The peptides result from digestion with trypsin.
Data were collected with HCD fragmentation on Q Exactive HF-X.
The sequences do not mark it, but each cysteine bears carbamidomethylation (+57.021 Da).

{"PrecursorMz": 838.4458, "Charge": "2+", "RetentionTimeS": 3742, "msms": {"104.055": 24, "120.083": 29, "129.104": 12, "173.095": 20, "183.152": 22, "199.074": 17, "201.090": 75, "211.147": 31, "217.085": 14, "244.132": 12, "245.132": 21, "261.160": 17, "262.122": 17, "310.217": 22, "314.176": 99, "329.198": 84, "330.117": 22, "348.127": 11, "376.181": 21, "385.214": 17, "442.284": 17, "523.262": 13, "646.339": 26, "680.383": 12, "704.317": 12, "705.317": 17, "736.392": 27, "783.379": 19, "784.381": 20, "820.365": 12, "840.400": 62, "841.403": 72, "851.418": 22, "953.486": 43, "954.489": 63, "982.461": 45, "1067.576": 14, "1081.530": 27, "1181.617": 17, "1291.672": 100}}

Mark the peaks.
104.055 -> immonium M, 173.095 -> a2, 183.152 -> PL-CO internal, 201.090 -> b2, 211.147 -> PL internal, 310.217 -> PLV internal, 314.176 -> b3, 329.198 -> y3, 385.214 -> b4, 442.284 -> y4, 646.339 -> y11 2+, 736.392 -> y6, 851.418 -> y7, 982.461 -> y8, 1081.530 -> y9, 1291.672 -> y11

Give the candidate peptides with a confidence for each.
* AELAPLVMDYMIPGR: 0.99
Probably mixed in: ESMFNIIGPYFDGGK [z=2] - 217.085 -> b2, 261.160 -> y3, 348.127 -> b3, 523.262 -> y5, 783.379 -> y7, 840.400 -> y8, 953.486 -> y9